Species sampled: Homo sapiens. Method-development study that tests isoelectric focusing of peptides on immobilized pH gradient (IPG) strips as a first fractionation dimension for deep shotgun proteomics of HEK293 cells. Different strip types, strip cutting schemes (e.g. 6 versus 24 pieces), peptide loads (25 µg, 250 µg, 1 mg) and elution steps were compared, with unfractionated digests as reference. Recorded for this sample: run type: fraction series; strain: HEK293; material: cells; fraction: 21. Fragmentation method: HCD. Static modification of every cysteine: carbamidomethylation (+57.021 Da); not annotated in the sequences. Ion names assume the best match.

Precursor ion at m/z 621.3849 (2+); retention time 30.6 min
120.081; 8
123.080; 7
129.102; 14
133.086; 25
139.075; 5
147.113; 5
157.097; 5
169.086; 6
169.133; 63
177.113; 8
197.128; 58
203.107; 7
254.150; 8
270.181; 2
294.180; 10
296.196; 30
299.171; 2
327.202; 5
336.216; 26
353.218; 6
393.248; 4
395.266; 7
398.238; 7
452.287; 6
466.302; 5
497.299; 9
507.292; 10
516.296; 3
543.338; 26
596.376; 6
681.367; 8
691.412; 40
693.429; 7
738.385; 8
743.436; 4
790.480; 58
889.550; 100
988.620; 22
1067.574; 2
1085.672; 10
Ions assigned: 120.081 (imm F), 129.102 (a2), 147.113 (y1), 157.097 (b2), 169.133 (internal VP-CO), 197.128 (internal VP), 254.150 (b3), 270.181 (internal VVA), 294.180 (y2), 296.196 (internal VPV), 299.171 (internal ALN), 327.202 (internal LNV), 353.218 (b4), 393.248 (y3), 395.266 (internal VPVV), 398.238 (internal VALN), 452.287 (b5), 466.302 (internal PVVVA), 507.292 (y4), 543.338 (y10²⁺), 691.412 (y6), 790.480 (y7), 889.550 (y8), 988.620 (y9), 1085.672 (y10)
Proposed sequence: GVPVVVALNVFK
Est. probability: 99%
Alternatives: n/a
Modified residues: none
Formula: C60H100N14O14
Theoretical neutral mass: 1240.7543 Da
Precursor mass error: +0.7 ppm
Explained intensity: 80%
Cleavages seen: 9 of 11
Protein: Monofunctional C1-tetrahydrofolate synthase, mitochondrial (MTHFD1L, Q6UB35)
Protein positions: 792-803
Taxon: Homo sapiens
Observed mass: 1240.755 Da
Stretches of unproven order: G1-V2, A7-L8